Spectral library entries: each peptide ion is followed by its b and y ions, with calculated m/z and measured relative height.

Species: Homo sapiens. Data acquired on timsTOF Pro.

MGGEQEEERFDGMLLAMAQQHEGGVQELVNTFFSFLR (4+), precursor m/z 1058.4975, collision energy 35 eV
565.803  790 (y(9)^2+)
669.372  629 (y(5))
750.896  839 (y(12)^2+)
816.440  914 (y(6))
917.488  556 (y(7))
962.916  1000 (b(17)^2+)
1031.531  951 (y(8))
1118.561  1000 (y(19)^2+)
1219.600  778 (y(21)^2+)

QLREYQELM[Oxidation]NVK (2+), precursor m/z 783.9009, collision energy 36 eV
398.251  400 (b(3))
620.344  907 (y(5))
690.357  427 (b(5))
749.386  840 (y(6))
818.416  653 (b(6))
947.458  586 (b(7))
1040.508  387 (y(8))
1060.542  1000 (b(8))
1420.689  413 (b(11))

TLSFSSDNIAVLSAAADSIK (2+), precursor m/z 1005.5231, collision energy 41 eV
462.256  548 (y(4))
533.293  792 (y(5))
536.271  622 (b(5))
604.330  778 (y(6))
623.304  615 (b(6))
675.367  1000 (y(7))
738.330  578 (b(7))
762.399  578 (y(8))
852.373  459 (b(8))
875.483  874 (y(9))
965.457  704 (b(9))
974.552  511 (y(10))
1045.589  400 (y(11))
1135.563  370 (b(11))
1248.647  430 (b(12))

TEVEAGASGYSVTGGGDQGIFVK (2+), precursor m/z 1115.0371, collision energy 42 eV
231.098  912 (b(2))
393.250  719 (y(3))
459.209  710 (b(4))
506.334  430 (y(4))
530.246  316 (b(5))
563.355  447 (y(5))
587.267  544 (b(6))
658.304  404 (b(7))
691.414  1000 (y(6))
745.336  263 (b(8))
802.358  982 (b(9))
863.462  763 (y(8))
965.421  667 (b(10))
977.505  377 (y(10))
1078.553  562 (y(11))
1177.621  518 (y(12))
1264.653  702 (y(13))

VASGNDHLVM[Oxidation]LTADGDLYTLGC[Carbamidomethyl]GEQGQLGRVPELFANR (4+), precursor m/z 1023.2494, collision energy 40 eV
579.823  546 (y(10)^2+)
620.352  362 (y(5))
627.811  856 (b(12)^2+)
636.365  489 (y(11)^2+)
720.843  483 (b(14)^2+)
728.905  707 (y(13)^2+)
749.354  770 (b(15)^2+)
794.379  195 (b(8))
806.867  655 (b(16)^2+)
846.447  535 (y(7))
863.409  1000 (b(17)^2+)
885.966  569 (y(16)^2+)
893.448  281 (b(9))
944.941  678 (b(18)^2+)
965.981  356 (y(17)^2+)
994.492  856 (y(18)^2+)
995.465  466 (b(19)^2+)
1040.483  477 (b(10))
1051.034  540 (y(19)^2+)
1052.007  281 (b(20)^2+)
1080.518  310 (b(21)^2+)
1101.558  689 (y(20)^2+)
1153.567  368 (b(11))
1160.533  598 (b(22)^2+)
1183.089  483 (y(21)^2+)
1254.615  396 (b(12))
1297.145  408 (y(23)^2+)
1317.594  546 (b(25)^2+)
1418.688  552 (y(26)^2+)

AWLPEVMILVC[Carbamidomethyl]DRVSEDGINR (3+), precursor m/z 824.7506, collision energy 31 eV
258.124  533 (b(2))
371.208  233 (b(3))
459.267  438 (y(4))
468.261  308 (b(4))
523.273  229 (y(9)^2+)
597.303  508 (b(5))
660.802  329 (y(11)^2+)
696.372  288 (b(6))
703.337  333 (y(6))
766.878  571 (y(13)^2+)
823.420  508 (y(14)^2+)
888.940  454 (y(15)^2+)
889.437  517 (y(8))
938.474  283 (y(16)^2+)
940.496  346 (b(8))
1002.996  363 (y(17)^2+)
1051.522  1000 (y(18)^2+)
1053.580  350 (b(9))
1108.064  221 (y(19)^2+)

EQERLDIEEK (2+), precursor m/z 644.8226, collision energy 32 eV
405.198  653 (y(3))
518.282  400 (y(4))
771.363  1000 (b(6))
884.447  748 (b(7))
902.494  663 (y(7))
1013.490  905 (b(8))
1142.532  242 (b(9))

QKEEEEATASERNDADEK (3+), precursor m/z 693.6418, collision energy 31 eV
258.127  847 (b(4)^2+)
276.155  1000 (y(2))
386.203  465 (b(3))
462.219  132 (y(4))
577.246  278 (y(5))
618.279  951 (y(11)^2+)
718.318  764 (y(13)^2+)
782.840  681 (y(14)^2+)
844.368  618 (b(7))
847.361  736 (y(15)^2+)
847.390  410 (y(7))
902.385  681 (b(16)^2+)
911.882  250 (y(16)^2+)
1063.465  438 (y(9))